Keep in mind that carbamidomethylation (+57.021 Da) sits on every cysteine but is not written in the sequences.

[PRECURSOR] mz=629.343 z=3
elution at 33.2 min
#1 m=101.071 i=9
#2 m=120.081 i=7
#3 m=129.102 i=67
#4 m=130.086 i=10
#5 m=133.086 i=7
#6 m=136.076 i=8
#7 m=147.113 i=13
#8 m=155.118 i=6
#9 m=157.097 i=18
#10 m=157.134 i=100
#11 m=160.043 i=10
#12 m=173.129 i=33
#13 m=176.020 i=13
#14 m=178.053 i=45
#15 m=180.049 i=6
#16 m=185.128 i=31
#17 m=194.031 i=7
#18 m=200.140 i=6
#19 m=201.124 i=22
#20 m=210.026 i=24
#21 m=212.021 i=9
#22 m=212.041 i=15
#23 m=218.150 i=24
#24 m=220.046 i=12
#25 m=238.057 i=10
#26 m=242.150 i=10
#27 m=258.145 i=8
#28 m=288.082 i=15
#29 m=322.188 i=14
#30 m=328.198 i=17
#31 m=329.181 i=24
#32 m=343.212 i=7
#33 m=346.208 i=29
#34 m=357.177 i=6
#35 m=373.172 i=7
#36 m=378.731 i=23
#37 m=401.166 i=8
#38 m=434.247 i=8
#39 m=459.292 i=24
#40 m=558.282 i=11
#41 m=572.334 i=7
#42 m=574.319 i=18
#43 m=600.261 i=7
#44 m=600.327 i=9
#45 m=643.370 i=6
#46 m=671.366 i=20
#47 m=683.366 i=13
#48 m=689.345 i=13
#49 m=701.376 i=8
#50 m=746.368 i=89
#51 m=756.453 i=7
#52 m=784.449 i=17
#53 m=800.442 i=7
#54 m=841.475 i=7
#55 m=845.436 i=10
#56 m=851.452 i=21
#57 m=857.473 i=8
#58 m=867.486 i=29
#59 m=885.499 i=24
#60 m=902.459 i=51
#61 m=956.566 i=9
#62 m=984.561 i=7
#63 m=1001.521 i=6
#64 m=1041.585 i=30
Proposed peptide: ALGCRIITVGVGDDIQAK (0.99)
Elemental formula: C80H140N24O26S
Calculated monoisotopic mass: 1885.0091 Da
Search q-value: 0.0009
Order not shown by the fragments: A1-L2, C4-R5
Fragment annotation:
ion	m/z
a2	157.134
y7	746.368
y1-H2O	129.102
y9	902.459
b2	185.128
b10	1041.585
b8-H2O	867.486
y3	346.208
b8	885.499
y4	459.292
y3-NH3	329.181
y2	218.150
y2-NH3	201.124
y16++	851.452
b6	671.366
y5	574.319
VG internal	157.097
b7	784.449
y3-H2O	328.198
GDD internal	288.082
y1	147.113
y6	689.345
b5	558.282
y1-NH3	130.086
y8	845.436
b3	242.150
imm(Q)	101.071
a9	956.566
GDDI internal	401.166
b8-H2O++	434.247
TVG internal	258.145
a7	756.453
b9	984.561
y10	1001.521
DIQ internal	357.177
a6	643.370
y2-H2O	200.140

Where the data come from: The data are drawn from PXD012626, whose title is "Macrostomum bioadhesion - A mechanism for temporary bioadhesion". The sample derives from Macrostomum lignano. Sample conditions: strain: DV1; material: adhesive footprints. The proteins had been digested by trypsin. Spectra were acquired by HCD fragmentation; the instrument was Q Exactive.